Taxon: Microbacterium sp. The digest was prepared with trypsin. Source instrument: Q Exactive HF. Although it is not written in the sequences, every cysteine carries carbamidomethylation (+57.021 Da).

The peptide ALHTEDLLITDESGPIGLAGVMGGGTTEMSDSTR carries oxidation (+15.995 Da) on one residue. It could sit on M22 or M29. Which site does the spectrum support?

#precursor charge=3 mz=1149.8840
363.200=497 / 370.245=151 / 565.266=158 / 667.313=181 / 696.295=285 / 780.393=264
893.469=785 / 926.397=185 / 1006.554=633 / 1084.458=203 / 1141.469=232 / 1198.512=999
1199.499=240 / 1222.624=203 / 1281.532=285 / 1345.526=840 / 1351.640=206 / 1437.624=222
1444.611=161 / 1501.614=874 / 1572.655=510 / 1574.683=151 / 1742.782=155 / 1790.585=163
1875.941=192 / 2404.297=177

The observation of y6 at 696.295, y11 at 1141.469 and y12 at 1198.512 is consistent with M22 and inconsistent with M29. So it is M22: ALHTEDLLITDESGPIGLAGVM(ox)GGGTTEMSDSTR.

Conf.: 99%
Annotated peaks:
ion	m/z
y3	363.200
y5	565.266
b6	667.313
y6	696.295
b7	780.393
b8	893.469
y8	926.397
b9	1006.554
y10	1084.458
y11	1141.469
y12	1198.512
b11	1222.624
y13-CH4SO	1281.532
y13	1345.526
y15-CH4SO	1437.624
y14	1444.611
y15	1501.614
y16	1572.655
y18	1742.782
b18	1875.941